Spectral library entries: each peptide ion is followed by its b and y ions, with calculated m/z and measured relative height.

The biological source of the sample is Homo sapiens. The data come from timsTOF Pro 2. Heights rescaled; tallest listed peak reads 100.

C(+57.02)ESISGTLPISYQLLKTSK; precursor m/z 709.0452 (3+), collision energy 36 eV
pic 290.081 / 100 "b2"
pic 875.011 / 83 "y16^2"
pic 983.049 / 75 "y18^2"
pic 1277.746 / 74 "y11"
pic 735.298 / 70 "b7"
pic 980.578 / 70 "y8"
pic 689.456 / 62 "y6"
pic 639.377 / 61 "y11^2"
pic 1491.878 / 58 "y13"
pic 377.113 / 54 "b3"
pic 817.514 / 51 "y7"
pic 409.261 / 43 "y7^2"
pic 848.382 / 43 "b8"
pic 818.469 / 34 "y15^2"
pic 918.527 / 32 "y17^2"
pic 463.287 / 29 "y4"
pic 335.193 / 28 "y3"
pic 576.372 / 28 "y5"
pic 1067.609 / 14 "y9"

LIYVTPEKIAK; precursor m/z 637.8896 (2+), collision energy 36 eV
pic 685.424 / 100 "y6"
pic 786.472 / 87 "y7"
pic 1128.666 / 61 "b10"
pic 459.329 / 52 "y4"
pic 885.540 / 51 "y8"
pic 588.372 / 41 "y5"
pic 390.239 / 39 "b3"
pic 590.355 / 22 "b5"
pic 1048.604 / 12 "y9"
pic 489.307 / 11 "b4"
pic 1161.688 / 11 "y10"

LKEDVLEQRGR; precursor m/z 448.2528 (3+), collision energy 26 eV
pic 429.251 / 100 "y7^2"
pic 551.286 / 93 "y9^2"
pic 486.765 / 83 "y8^2"
pic 645.343 / 73 "y5"
pic 585.324 / 69 "b5"
pic 323.175 / 64 "y5^2"
pic 478.258 / 63 "b8^2"
pic 486.256 / 57 "b4"
pic 414.229 / 56 "b7^2"
pic 615.333 / 52 "y10^2"
pic 758.427 / 52 "y6"
pic 955.509 / 37 "b8"
pic 584.820 / 29 "b10^2"
pic 516.300 / 27 "y4"
pic 698.408 / 27 "b6"

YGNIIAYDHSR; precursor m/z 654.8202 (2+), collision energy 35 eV
pic 335.135 / 100 "b3"
pic 748.337 / 70 "y6"
pic 448.219 / 32 "b4"
pic 677.300 / 30 "y5"
pic 795.404 / 30 "b7"
pic 1145.570 / 25 "y10"
pic 974.505 / 18 "y8"
pic 514.237 / 17 "y4"
pic 861.421 / 17 "y7"
pic 399.210 / 14 "y3"
pic 561.303 / 8 "b5"

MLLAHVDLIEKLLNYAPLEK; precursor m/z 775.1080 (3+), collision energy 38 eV
pic 486.292 / 100 "y4"
pic 557.329 / 91 "y5"
pic 879.506 / 79 "y15^2"
pic 632.360 / 78 "b11^2"
pic 1040.096 / 64 "y18^2"
pic 245.132 / 60 "b2"
pic 358.216 / 53 "b3"
pic 688.902 / 47 "b12^2"
pic 1188.699 / 47 "y10"
pic 568.313 / 45 "b10^2"
pic 947.520 / 44 "y8"
pic 594.853 / 42 "y10^2"
pic 772.458 / 40 "y13^2"
pic 566.312 / 39 "b5"
pic 802.466 / 39 "b14^2"
pic 1263.713 / 38 "b11"
pic 659.374 / 35 "y11^2"
pic 893.491 / 35 "b8"
pic 834.436 / 31 "y7"
pic 780.407 / 30 "b7"
pic 1060.604 / 27 "y9"
pic 1317.741 / 26 "y11"
pic 829.972 / 25 "y14^2"
pic 389.239 / 21 "y3"
pic 530.805 / 21 "y9^2"
pic 919.516 / 21 "b16^2"
pic 983.554 / 21 "y17^2"
pic 429.253 / 20 "b4"
pic 665.380 / 20 "b6"
pic 948.035 / 18 "y16^2"
pic 1006.575 / 18 "b9"
pic 276.155 / 13 "y2"
pic 720.393 / 9 "y6"
pic 1135.618 / 9 "b10"
pic 1096.638 / 8 "y19^2"

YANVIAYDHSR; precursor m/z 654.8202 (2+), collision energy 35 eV
pic 349.151 / 100 "b3"
pic 748.337 / 91 "y6"
pic 861.421 / 77 "y7"
pic 632.340 / 64 "b6"
pic 677.300 / 54 "y5"
pic 399.210 / 35 "y3"
pic 448.219 / 34 "b4"
pic 514.237 / 30 "y4"
pic 235.108 / 27 "b2"
pic 1074.533 / 22 "y9"
pic 960.490 / 12 "y8"
pic 1145.570 / 9 "y10"

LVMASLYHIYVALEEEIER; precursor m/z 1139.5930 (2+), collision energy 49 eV
pic 1028.560 / 100 "b9"
pic 417.246 / 52 "y3"
pic 502.269 / 49 "b5"
pic 615.353 / 44 "b6"
pic 344.200 / 40 "b3"
pic 1363.710 / 40 "y11"
pic 1500.769 / 37 "y12"
pic 988.495 / 35 "y8"
pic 675.331 / 28 "y5"
pic 1087.563 / 25 "y9"
pic 804.373 / 23 "y6"
pic 917.457 / 12 "y7"
pic 1191.623 / 11 "b10"
pic 1663.833 / 11 "y13"
pic 778.417 / 10 "b7"
pic 915.476 / 10 "b8"
pic 1250.626 / 10 "y10"
pic 1290.692 / 10 "b11"

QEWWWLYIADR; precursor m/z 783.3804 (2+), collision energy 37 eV
pic 361.183 / 100 "y3"
pic 474.267 / 46 "y4"
pic 637.330 / 39 "y5"
pic 258.108 / 35 "b2"
pic 750.414 / 33 "y6"
pic 1122.573 / 32 "y8"
pic 1308.652 / 30 "y9"
pic 936.494 / 28 "y7"

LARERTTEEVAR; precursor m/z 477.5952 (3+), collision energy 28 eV
pic 175.119 / 100 "y1"
pic 479.259 / 85 "b8^2"
pic 593.315 / 65 "b10^2"
pic 345.224 / 64 "y3"
pic 805.405 / 63 "y7"
pic 543.781 / 60 "b9^2"
pic 414.738 / 51 "b7^2"
pic 470.272 / 47 "b4"
pic 628.833 / 46 "b11^2"
pic 313.690 / 45 "b5^2"
pic 623.829 / 45 "y10^2"
pic 957.511 / 35 "b8"
pic 704.357 / 21 "y6"
pic 474.267 / 19 "y4"
pic 246.156 / 10 "y2"
pic 481.257 / 9 "y8^2"
pic 603.310 / 9 "y5"

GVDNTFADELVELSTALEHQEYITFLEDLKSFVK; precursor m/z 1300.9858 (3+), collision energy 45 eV
pic 487.215 / 100 "b5"
pic 1306.186 / 52 "y22^2"
pic 1078.614 / 50 "y9"
pic 634.283 / 48 "b6"
pic 1249.644 / 48 "y21^2"
pic 721.461 / 44 "y6"
pic 1541.305 / 27 "y26^2"
pic 480.282 / 21 "y4"
pic 1634.337 / 21 "y28^2"

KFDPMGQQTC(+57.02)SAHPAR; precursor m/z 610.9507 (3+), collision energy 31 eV
pic 638.337 / 100 "y6"
pic 343.209 / 83 "y3"
pic 488.250 / 75 "b4"
pic 606.781 / 62 "y11^2"
pic 480.268 / 60 "y4"
pic 514.241 / 60 "y9^2"
pic 517.242 / 59 "b9^2"
pic 246.156 / 52 "y2"
pic 1027.474 / 50 "y9"
pic 391.198 / 43 "b3"
pic 798.368 / 40 "y7"
pic 1440.647 / 40 "y13"
pic 466.718 / 38 "b8^2"
pic 899.415 / 33 "y8"
pic 804.371 / 31 "b7"
pic 319.672 / 30 "y6^2"
pic 338.660 / 30 "b6^2"
pic 619.291 / 23 "b5"
pic 1212.554 / 22 "y11"
pic 676.312 / 11 "b6"
pic 1343.594 / 11 "y12"
pic 551.305 / 10 "y5"
pic 720.827 / 10 "y13^2"

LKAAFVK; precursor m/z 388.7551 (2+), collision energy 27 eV
pic 535.324 / 100 "y5"
pic 464.287 / 73 "y4"
pic 246.181 / 55 "y2"
pic 531.329 / 30 "b5"
pic 663.419 / 15 "y6"

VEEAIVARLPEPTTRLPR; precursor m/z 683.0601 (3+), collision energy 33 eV
pic 420.756 / 100 "y7^2"
pic 668.396 / 98 "y11^2"
pic 753.449 / 95 "y13^2"
pic 888.504 / 86 "b16^2"
pic 641.350 / 76 "b6"
pic 753.912 / 66 "b14^2"
pic 358.161 / 46 "b3"
pic 974.552 / 39 "y17^2"
pic 1207.668 / 37 "b11"
pic 809.991 / 36 "y14^2"
pic 533.804 / 34 "y9^2"
pic 385.256 / 20 "y3"
pic 910.031 / 17 "y16^2"

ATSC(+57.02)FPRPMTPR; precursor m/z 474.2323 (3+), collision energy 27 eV
pic 601.313 / 100 "y5"
pic 675.326 / 75 "y11^2"
pic 427.737 / 67 "y7^2"
pic 501.271 / 57 "y8^2"
pic 624.802 / 51 "y10^2"
pic 581.286 / 47 "y9^2"
pic 379.211 / 32 "y6^2"
pic 854.466 / 32 "y7"
pic 504.260 / 29 "y4"